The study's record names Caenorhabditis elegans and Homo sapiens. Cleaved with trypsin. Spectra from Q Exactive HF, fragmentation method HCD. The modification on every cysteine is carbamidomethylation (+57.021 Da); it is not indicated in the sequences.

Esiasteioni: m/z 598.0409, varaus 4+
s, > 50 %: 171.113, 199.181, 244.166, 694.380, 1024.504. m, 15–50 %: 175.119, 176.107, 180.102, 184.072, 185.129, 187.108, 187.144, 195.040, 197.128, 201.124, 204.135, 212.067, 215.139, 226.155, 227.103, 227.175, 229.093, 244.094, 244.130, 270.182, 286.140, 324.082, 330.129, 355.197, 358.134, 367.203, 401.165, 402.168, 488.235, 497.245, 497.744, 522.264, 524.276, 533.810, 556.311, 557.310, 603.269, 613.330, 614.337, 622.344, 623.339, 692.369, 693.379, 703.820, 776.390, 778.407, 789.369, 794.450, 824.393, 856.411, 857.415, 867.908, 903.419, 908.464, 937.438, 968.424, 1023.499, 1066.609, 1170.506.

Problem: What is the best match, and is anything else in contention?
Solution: NNEIIASAAVHVHSSANADDEPK, probability 0.99

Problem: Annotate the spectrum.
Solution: 187.108 [y3 2+], 212.067 [b2-NH3], 226.155 [y2-H2O], 229.093 [b2], 244.166 [y2], 355.197 [y3-H2O], 358.134 [b3], 488.235 [y4], 603.269 [y5], 703.820 [y13 2+], 824.393 [y16 2+], 867.908 [y17 2+], 903.419 [y18 2+], 1170.506 [y11]